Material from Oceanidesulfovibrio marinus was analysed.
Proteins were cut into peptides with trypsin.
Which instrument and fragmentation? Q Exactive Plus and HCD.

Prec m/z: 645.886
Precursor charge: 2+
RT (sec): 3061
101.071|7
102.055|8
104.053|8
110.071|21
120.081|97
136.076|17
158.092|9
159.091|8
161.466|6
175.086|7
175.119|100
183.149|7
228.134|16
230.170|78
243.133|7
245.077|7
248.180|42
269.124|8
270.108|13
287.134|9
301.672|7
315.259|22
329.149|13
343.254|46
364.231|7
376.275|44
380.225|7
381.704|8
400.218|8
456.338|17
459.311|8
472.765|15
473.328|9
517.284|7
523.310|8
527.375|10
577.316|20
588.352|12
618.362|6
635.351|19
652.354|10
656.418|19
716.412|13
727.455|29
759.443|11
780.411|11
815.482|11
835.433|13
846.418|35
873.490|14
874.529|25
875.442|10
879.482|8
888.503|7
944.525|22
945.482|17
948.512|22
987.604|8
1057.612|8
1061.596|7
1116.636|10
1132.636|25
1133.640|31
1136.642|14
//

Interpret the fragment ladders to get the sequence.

With a charge of 2+, the precursor at m/z 645.886 amounts to 1289.757 Da as a neutral molecule.

Reading from the C-terminal end, the y series starts at water plus a proton (19.018):
y1 175.119: +156.101 = R
y? 635.351: +460.232 = an unresolved gap
y? 835.433: +200.082 = tentatively A + E, order unknown
y? 948.512: +113.079 = L/I
Beyond the last y ion, up to the whole peptide (MH+): 342.25 = L/I with the terminal +229.16

Series: b; read from: N-terminus; start: a proton (1.007):
b1 343.254: +342.247 = L/I with the terminal +229.16
b2 456.338: +113.084 = L/I
b3 527.375: +71.037 = A
b4 656.418: +129.043 = E
b5 727.455: +71.037 = A
b6 874.529: +147.074 = F
b7 987.604: +113.075 = L/I
Remainder from the last b ion to MH+ minus water: 285.15 = tentatively E + R, or V + W, order unknown

From b 987.604, y 175.119 and the neutral mass: 129.05 = E

[TMT6plex]-LLAEAFLER is the matched peptide, and its calculated mass is 1289.755 Da. Note that the steps do not separate L from I.

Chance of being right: 99%
What each peak is:
175.119: y1
635.351: y5
835.433: y7
948.512: y8
343.254: b1
456.338: b2
527.375: b3
656.418: b4
727.455: b5
874.529: b6
987.604: b7
158.092: y1-NH3
287.134: y2-NH3
400.218: y3-NH3
315.259: a1
243.133: int(LE)
102.055: imm. E
120.081: imm. F
230.170: cleaved tag